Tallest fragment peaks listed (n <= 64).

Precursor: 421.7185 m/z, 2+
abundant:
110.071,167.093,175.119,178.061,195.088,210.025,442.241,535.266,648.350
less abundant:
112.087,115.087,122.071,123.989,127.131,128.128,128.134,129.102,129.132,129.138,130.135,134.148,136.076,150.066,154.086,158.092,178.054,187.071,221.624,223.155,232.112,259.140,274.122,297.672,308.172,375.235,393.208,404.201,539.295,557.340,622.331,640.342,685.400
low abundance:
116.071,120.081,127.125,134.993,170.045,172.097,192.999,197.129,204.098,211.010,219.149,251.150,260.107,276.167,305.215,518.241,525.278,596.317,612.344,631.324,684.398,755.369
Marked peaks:
175.119,y1 +R
276.167,y2 +T
535.266,y4 +MQ
648.350,y5 +L
393.208,y6²⁺ +H
195.088,b2 +GH
308.172,b3 +L
158.092,y1-NH3
259.140,y2-NH3
518.241,y4-NH3
631.324,y5-NH3
167.093,a2
223.155,HL-CO internal
232.112,MQ-CO internal
251.150,HL internal
260.107,MQ internal
110.071,imm(H)
112.087,imm(R-NH3)
Potential peptides:
  GHLMQTR | high, 98%
Modified residues: none
Formula: C34H59N13O10S
Calculated mass: 841.4229 Da
Mass error: -0.5 ppm
Explained intensity: 48%
Backbone bonds with an ion: 5 of 6
Protein's organism: Mus musculus
Neutral mass: 841.422 Da
Order not shown by the fragments: M4-Q5

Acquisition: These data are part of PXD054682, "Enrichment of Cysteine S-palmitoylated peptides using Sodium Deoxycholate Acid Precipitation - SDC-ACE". The study's record names Acyrthosiphon pisum and Mus musculus. Sample conditions: material: tissue membrane protein fraction (pooled TMT mix of six tissues); tmt channels: kidney, heart, brain, liver, brown adipose tissue, white adipose tissue (2 replicates each), tissue mixture; extract: SDC-ACE enriched de-palmitoylated peptides; method: TMTpro labelling, high pH RP fractionation, Orbitrap Exploris 480, HCD; fraction: high pH fraction 03. Digestion: trypsin. MS/MS fragmentation: HCD.